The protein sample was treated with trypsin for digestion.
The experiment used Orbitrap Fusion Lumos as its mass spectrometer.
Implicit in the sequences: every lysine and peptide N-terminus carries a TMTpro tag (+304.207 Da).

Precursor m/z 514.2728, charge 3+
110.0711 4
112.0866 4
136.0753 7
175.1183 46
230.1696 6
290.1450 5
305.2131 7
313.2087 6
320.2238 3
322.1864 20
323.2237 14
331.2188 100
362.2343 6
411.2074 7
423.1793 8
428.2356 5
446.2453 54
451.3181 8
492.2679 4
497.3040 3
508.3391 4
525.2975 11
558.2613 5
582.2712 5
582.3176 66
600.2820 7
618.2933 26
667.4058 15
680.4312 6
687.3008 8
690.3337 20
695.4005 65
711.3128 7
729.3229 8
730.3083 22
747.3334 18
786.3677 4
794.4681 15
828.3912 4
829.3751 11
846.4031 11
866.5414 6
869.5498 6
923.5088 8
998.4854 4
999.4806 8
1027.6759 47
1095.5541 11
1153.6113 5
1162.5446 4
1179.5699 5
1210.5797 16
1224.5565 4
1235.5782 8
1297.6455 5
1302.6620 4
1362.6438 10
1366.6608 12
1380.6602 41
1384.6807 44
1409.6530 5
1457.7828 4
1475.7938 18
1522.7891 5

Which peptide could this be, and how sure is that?
GYGLVEGDDRR (near certain, 99%)

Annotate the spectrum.
112.0866 imm(R-NH3); 136.0753 imm(Y); 175.1183 y1; 305.2131 whole tag; 313.2087 y2-H2O; 331.2188 y2; 362.2343 b1; 428.2356 y3-H2O; 446.2453 y3; 497.3040 a2; 525.2975 b2; 582.3176 b3; 600.2820 y5-H2O; 618.2933 y5; 667.4058 a4; 695.4005 b4; 729.3229 y6-H2O; 730.3083 y6-NH3; 747.3334 y6; 794.4681 b5; 828.3912 y7-H2O; 829.3751 y7-NH3; 846.4031 y7; 923.5088 b6; 999.4806 y9-NH3; 1095.5541 b8; 1162.5446 y10-NH3; 1179.5699 y10; 1210.5797 b9

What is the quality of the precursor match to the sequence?
Against the calculated m/z of 514.2728, the error is 0.0 ppm.

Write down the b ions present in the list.
b1, b2, b3, b4, b5, b6, b8 and b9.

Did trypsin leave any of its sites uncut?
It contains 1, located after R10.

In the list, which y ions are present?
y1, y2, y3, y5, y6, y7 and y10.